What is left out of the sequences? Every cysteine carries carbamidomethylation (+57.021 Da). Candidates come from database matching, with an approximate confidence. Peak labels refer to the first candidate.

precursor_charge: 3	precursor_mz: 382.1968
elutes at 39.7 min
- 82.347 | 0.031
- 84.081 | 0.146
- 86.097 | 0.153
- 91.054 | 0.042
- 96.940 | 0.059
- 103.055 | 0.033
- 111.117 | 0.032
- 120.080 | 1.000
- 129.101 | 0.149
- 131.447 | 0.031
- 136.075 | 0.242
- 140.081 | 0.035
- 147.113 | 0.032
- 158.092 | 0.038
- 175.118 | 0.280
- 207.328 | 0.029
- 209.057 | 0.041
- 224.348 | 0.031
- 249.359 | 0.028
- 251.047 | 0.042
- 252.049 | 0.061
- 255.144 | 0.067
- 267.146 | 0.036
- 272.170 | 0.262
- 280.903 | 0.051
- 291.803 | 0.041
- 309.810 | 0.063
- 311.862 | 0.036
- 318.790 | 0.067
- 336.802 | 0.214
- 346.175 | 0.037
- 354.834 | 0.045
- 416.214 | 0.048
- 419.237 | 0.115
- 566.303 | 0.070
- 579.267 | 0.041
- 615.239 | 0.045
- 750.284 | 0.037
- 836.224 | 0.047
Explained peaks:
y(1) +R: 175.12
y(2) +P: 272.17
y(3) +F: 419.24
y(4) +F: 566.30
b(4): 416.21
b(5) +Y: 579.27
y(1)-17: 158.09
y(2)-17: 255.14
K-17 immonium: 84.08
F immonium: 120.08
Y immonium: 136.08
Ranked matches: {"AKTDYFFPR": "99%"}
Precursor mass error: -2.4 ppm
Intensity explained: 60%
Source protein: Putative Quinol-cytochrome c reductase, cytochrome b subunit (NITMOv2_0735, A0A0K2G872)
Location: 240-248
Taxon: Nitrospira moscoviensis
Residues whose order the peaks leave open: A1-D4

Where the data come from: The sample was prepared from Nitrospira moscoviensis. Sample details: run type: fraction series; strain: M-1; genome: NZ_CP011801.1; material: cells; medium: NOB mineral salts medium with nitrite; setting: membrane bioreactor, steady state; extract: soluble protein fraction, high pH reversed-phase fractionated; fraction: high pH fraction 8. Digestion of the proteins employed trypsin. Acquisition was done on Q Exactive.